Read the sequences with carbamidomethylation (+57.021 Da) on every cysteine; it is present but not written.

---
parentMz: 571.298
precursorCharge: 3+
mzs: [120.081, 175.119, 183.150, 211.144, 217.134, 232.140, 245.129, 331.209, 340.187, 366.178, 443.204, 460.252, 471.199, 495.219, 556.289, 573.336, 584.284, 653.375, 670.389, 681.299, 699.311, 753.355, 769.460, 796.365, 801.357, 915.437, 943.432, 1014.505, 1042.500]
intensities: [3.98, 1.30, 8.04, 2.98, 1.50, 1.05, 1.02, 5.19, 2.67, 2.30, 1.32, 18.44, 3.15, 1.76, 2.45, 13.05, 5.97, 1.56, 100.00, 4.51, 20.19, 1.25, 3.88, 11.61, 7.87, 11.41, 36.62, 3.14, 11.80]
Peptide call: GFEHLDPFVPIEVGR (prob. 99%)
Cleavages seen: 11 of 14 | Protein match: Small ribosomal subunit protein mS29 (LOC113496668, A0A7E5VUE2) | Position in protein: 310-324 | Species: Trichoplusia ni | Residues the ladder does not order: G1-H4
Fragment ions:
imm. F 120.081
y1 175.119
int PI-CO 183.150
int PI 211.144
int PF-CO 217.134
y2 232.140
int PF 245.129
y3 331.209
int PIE 340.187
int HLD 366.178
a4 443.204
y4 460.252
b4 471.199
int EHLD 495.219
y10-NH3++ 556.289
y5 573.336
b5 584.284
y6 670.389
b6-H2O 681.299
b6 699.311
y7 769.460
b7 796.365
a8 915.437
b8 943.432
a9 1014.505
b9 1042.500

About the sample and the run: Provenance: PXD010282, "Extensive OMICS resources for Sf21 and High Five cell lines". The study's record names Spodoptera frugiperda and Trichoplusia ni. Experimental condition: strain: High Five; material: cells; extract: tryptic peptides, high pH reversed-phase prefractionated; method: MaxQuant Andromeda peak list, HCD FTMS. The protein sample was treated with trypsin for digestion. Fragments with a clear isotope pattern were recalculated as singly charged ions.